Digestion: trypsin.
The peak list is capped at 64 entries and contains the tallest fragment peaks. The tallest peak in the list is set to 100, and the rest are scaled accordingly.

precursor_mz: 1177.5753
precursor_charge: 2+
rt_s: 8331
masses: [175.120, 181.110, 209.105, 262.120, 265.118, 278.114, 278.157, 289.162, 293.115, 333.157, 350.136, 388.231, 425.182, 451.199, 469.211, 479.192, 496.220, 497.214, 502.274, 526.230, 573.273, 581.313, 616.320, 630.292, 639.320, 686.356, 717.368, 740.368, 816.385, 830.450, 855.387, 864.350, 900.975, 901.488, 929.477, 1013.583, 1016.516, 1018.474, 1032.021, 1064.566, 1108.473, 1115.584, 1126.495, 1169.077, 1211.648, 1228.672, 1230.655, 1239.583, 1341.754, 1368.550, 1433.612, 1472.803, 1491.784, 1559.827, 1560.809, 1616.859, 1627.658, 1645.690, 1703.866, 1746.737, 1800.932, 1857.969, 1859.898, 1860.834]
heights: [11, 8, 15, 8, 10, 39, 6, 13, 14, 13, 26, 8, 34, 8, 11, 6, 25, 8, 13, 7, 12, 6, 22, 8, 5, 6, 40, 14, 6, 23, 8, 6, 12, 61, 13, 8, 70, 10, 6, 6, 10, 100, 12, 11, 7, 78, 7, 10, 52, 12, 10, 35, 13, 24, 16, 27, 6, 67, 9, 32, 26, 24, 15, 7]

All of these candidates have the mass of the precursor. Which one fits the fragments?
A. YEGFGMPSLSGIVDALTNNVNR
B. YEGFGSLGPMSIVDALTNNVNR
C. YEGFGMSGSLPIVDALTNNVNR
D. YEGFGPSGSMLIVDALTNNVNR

Choice D, YEGFGPSGSMLIVDALTNNVNR. Count the b and y ions that match: 19 for A, 19 for B, 19 for C and 24 for D.

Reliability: secure
Assignments: y1 +R 175.12; y2 +N 289.16; y3 +V 388.23; y4 +N 502.27; y5 +N 616.32; y6 +T 717.37; y7 +L 830.45; y8 +A 901.49; y9 +D 1016.52; y10 +V 1115.58; y11 +I 1228.67; y12 +L 1341.75; y13 +M 1472.80; y14 +S 1559.83; y15 +G 1616.86; y16 +S 1703.87; y17 +P 1800.93; y17^2 900.98; y18 +G 1857.97; y18^2 929.48; b2 +YE 293.12; b3 +G 350.14; b11 1126.50; b12 +I 1239.58; y11-NH3 1211.65; b4-H2O 479.19; b9-H2O 864.35; b11-H2O 1108.47; a2 265.12; p-NH3^2 1169.08; int GFG 262.12; int PSGSML 573.27
Looks chimeric with: YNFAITPDWNDYDTFVDMK (2+), giving b2 278.11; y2 278.16; b3 425.18; b4 496.22; y5 639.32; y6 740.37; y11 1433.61; y13 1645.69; y14 1746.74